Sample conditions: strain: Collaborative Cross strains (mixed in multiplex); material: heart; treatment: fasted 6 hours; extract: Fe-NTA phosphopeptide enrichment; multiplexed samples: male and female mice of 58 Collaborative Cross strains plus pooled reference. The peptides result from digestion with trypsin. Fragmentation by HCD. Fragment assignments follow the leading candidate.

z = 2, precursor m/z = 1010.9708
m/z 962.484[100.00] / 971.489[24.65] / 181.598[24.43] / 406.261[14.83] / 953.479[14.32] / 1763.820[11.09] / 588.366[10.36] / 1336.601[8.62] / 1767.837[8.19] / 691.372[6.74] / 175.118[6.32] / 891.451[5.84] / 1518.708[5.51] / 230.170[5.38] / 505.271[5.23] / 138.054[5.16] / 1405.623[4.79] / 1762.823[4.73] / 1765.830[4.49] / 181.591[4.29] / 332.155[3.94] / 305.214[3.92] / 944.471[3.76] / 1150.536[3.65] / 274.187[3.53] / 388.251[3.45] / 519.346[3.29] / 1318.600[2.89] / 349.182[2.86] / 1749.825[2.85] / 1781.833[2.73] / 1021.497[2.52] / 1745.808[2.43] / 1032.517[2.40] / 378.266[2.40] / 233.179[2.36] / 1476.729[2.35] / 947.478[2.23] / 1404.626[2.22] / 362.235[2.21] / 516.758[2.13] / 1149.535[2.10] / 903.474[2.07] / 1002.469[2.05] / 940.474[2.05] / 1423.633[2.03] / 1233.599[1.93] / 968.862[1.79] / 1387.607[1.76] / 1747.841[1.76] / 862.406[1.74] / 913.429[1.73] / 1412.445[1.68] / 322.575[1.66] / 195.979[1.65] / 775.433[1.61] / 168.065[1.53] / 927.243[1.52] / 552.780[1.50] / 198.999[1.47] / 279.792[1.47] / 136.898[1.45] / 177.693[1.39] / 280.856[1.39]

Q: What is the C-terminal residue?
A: R (arginine).

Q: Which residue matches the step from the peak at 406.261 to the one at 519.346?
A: Spacing 113.085 -> leucine or isoleucine (L/I), residue mass 113.084.

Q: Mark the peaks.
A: y1 +R (175.12), y3 +SS (349.18), y5 +GV (505.27), y7 +SV (691.37), y9 +AE (891.45), y11 +EE (1149.54), b1 +[TMTpro]-T (406.26), b2 +L (519.35), y3-NH3 (332.16), y14-H3PO4 (1404.63), b3-H3PO4 (588.37), b6-H3PO4 (903.47), b7-H3PO4 (1032.52), a1 (378.27), cleaved tag (305.21)

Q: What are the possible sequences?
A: [TMTpro]-TLS[Phospho]GEEEAESVGVSSR (99%)

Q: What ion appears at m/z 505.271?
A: Peak m/z 505.271 -> y5: the last 5 residues (GVSSR), charge 1+.

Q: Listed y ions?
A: y1, y3, y5, y7, y9 and y11.